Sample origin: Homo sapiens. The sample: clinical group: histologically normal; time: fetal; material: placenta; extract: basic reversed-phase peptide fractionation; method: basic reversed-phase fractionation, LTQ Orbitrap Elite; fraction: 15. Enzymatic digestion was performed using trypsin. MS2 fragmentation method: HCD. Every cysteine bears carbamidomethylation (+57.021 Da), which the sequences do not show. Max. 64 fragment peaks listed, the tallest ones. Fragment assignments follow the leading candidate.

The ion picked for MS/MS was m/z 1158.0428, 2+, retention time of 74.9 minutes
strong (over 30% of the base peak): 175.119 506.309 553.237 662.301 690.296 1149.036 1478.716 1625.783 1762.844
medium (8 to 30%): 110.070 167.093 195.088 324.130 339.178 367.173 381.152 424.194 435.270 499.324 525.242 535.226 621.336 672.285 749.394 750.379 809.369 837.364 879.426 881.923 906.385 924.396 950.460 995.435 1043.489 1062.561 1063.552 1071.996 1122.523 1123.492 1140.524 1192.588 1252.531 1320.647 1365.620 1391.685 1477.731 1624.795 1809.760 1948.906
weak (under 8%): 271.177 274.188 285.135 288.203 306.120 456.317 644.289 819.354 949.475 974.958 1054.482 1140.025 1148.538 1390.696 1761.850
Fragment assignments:
- y1, 175.119
- y2, 288.203
- y3, 435.270
- y4, 506.309
- y5, 621.336
- y6, 750.379
- y7, 879.426
- y8, 950.460
- y9, 1063.552
- y10, 1192.588
- y11, 1320.647
- y12, 1391.685
- y13, 1478.716
- y14, 1625.783
- y15, 1762.844
- y15^2+, 881.923
- y17, 1948.906
- y17^2+, 974.958
- y18^2+, 1043.489
- y19^2+, 1071.996
- y20^2+, 1122.523
- b4, 367.173
- b5, 424.194
- b6, 553.237
- b7, 690.296
- b8, 837.364
- b9, 924.396
- b10, 995.435
- b11, 1123.492
- b12, 1252.531
- b13, 1365.620
- b17, 1809.760
- y2-NH3, 271.177
- b6-H2O, 535.226
- b7-H2O, 672.285
- b8-H2O, 819.354
- b9-H2O, 906.385
- a4, 339.178
- a6, 525.242
- a7, 662.301
- a8, 809.369
- p-H2O^2+, 1149.036
- GH-CO internal, 167.093
- GH internal, 195.088
- HF internal, 285.135
- HGE-H2O internal, 306.120
- HGE internal, 324.130
- GHGE internal, 381.152
- imm H, 110.070
Putative peptide: ATGHGEHFSAQELAEQ[Deamidated]DAFLR (confidence 0.99)
Calculated mass: 2314.0614 Da | Error: +4.1 ppm | Matched intensity: 88% | From protein: Uridylate-specific endoribonuclease (ENDOU, P21128) | Residues: 212-232